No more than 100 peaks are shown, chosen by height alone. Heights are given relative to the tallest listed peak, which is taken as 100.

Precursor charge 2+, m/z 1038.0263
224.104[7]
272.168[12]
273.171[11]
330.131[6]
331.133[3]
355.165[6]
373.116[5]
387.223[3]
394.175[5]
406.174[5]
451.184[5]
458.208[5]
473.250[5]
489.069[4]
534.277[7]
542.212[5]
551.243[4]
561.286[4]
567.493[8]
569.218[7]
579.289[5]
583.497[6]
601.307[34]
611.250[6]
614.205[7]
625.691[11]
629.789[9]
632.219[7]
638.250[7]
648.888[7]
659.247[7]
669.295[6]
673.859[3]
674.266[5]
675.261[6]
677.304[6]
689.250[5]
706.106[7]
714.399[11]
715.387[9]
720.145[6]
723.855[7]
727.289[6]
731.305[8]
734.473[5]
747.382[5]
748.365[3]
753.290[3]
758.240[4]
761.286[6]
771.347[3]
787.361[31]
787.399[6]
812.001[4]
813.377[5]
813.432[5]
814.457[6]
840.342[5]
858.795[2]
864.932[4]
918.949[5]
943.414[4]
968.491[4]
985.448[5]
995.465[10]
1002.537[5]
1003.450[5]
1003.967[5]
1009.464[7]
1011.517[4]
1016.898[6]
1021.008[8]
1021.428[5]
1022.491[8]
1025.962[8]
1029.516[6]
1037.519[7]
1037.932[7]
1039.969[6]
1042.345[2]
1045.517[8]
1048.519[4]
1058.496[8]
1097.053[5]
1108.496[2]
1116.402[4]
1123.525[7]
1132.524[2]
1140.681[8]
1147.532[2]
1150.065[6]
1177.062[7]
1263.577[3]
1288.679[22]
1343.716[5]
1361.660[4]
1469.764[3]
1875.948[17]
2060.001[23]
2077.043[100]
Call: AQGSSENISSLTSVIQSNPR (90%)
Mods: none
Chemical formula: C84H143N27O34
Calculated monoisotopic mass: 2074.0291 Da
Error: +4.3 ppm
Cleavages seen: 7 of 19
Protein: TPR domain protein (BruAb2_0269, Q579I1)
Taxon: Brucella abortus
Neutral mass: 2074.038 Da
Order not fixed by the main ion series: A1-Q2, G3-N7, S9-V14, S17-N18, P19-R20
Annotated peaks:
272.168: y2
473.250: y4
601.307: y5
714.399: y6
1288.679: y12
1875.948: y18
674.266: b7
787.361: b8
1361.660: b14
542.212: b6-H2O
943.414: b10-H2O
1029.516: prec-NH3^2

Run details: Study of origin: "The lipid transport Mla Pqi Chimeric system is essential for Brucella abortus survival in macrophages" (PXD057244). The origin of the sample is Brucella abortus. The sample: material: cell lysate; extract: Strep-tag affinity pull-down of MpcA (MagStrep XT beads). Proteolysis was carried out with trypsin. The mass spectrometer was timsTOF Pro.